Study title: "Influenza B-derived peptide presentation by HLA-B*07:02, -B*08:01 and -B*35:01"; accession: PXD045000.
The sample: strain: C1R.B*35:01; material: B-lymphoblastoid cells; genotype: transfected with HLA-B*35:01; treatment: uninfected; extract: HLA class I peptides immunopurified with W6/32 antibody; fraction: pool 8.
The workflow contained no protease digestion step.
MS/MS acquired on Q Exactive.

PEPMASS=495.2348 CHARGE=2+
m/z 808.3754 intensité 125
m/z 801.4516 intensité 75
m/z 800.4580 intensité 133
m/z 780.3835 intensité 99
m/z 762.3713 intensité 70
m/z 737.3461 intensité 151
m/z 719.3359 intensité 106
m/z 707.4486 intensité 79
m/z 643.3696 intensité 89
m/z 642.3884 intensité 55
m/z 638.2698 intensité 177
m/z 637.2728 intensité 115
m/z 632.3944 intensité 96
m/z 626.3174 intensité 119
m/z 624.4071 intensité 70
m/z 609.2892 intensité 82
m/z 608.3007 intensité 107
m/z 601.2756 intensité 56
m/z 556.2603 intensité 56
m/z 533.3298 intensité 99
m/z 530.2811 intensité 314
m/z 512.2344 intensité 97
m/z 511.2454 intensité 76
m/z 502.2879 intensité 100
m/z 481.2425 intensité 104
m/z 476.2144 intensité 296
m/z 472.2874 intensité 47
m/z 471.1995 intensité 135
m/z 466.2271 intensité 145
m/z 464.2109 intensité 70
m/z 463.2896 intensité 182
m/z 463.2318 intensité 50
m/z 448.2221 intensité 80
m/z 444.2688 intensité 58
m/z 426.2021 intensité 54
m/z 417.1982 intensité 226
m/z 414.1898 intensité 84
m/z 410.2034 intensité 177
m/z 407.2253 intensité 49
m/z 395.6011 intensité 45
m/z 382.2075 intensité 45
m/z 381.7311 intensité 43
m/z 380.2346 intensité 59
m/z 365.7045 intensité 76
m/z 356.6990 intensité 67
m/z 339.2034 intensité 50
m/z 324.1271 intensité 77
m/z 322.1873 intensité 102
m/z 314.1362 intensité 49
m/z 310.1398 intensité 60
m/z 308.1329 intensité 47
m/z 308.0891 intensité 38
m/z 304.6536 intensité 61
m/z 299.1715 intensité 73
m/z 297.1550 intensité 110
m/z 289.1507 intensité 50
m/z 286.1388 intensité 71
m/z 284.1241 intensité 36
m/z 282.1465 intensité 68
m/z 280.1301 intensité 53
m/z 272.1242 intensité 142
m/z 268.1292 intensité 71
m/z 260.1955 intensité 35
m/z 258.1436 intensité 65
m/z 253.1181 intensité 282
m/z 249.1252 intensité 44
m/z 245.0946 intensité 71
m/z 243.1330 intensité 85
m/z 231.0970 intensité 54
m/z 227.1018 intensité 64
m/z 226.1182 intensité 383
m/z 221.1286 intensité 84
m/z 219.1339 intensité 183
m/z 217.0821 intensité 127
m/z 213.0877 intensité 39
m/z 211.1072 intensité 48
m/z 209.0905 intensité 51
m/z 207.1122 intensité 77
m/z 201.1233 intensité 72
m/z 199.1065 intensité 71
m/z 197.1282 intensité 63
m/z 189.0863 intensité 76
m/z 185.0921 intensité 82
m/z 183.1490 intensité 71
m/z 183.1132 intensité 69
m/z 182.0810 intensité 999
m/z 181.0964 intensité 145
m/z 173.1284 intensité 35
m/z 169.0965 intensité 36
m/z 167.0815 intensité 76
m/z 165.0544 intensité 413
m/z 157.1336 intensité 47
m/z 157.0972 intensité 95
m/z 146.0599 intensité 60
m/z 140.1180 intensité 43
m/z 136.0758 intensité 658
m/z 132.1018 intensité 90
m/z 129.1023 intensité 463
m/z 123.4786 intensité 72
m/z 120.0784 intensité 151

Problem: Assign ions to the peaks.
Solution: y1 +Y (182.0810) | y2 +A (253.1181) | b2 +EP (227.1018) | b5 +TPS (512.2344) | b6 +P (609.2892) | b7 +Q (737.3461) | b8 +A (808.3754) | b2-H2O (209.0905) | b3-H2O (310.1398) | b7-H2O (719.3359) | a2 (199.1065) | a8 (780.3835) | int(TPS-H2O) (268.1292) | int(PSP) (282.1465) | int(TPS) (286.1388) | int(PQA) (297.1550) | int(PSPQ) (410.2034) | int(PSPQA) (481.2425) | int(PTPSPQ) (608.3007) | immonium Y (136.0758)

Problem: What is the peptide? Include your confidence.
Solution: EPTPSPQAY [high]

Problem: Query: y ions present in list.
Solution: y1 and y2.

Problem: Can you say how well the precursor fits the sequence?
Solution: By calculation the m/z is 495.2324, which means an error of +4.9 ppm.

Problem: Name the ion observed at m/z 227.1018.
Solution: Peak at m/z 227.1018, assigned b2: the first 2 residues (EP), charge 1+.